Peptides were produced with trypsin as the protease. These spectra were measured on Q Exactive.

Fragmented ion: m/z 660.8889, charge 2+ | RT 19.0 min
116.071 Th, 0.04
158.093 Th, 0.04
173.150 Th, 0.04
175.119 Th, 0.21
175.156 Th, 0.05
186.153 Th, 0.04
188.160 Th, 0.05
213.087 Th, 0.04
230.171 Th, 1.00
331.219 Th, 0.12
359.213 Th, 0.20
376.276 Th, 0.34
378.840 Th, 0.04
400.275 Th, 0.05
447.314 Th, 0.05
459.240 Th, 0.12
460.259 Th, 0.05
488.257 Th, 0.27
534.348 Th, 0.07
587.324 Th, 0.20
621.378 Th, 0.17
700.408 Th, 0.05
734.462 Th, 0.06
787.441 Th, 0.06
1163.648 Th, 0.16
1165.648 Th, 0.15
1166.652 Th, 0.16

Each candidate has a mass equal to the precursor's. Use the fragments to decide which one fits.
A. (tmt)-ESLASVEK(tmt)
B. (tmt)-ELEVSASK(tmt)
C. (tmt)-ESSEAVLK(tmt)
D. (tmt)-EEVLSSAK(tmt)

Which one? D, (tmt)-EEVLSSAK(tmt). Count of matched b and y ions: 2 for A, 6 for B, 2 for C and 10 for D.

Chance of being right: 0.99
Peak assignments: {"376.276": "y1", "447.314": "y2", "534.348": "y3", "621.378": "y4", "734.462": "y5", "359.213": "b1", "488.257": "b2", "587.324": "b3", "700.408": "b4", "787.441": "b5", "331.219": "a1", "460.259": "a2", "230.171": "tag ion"}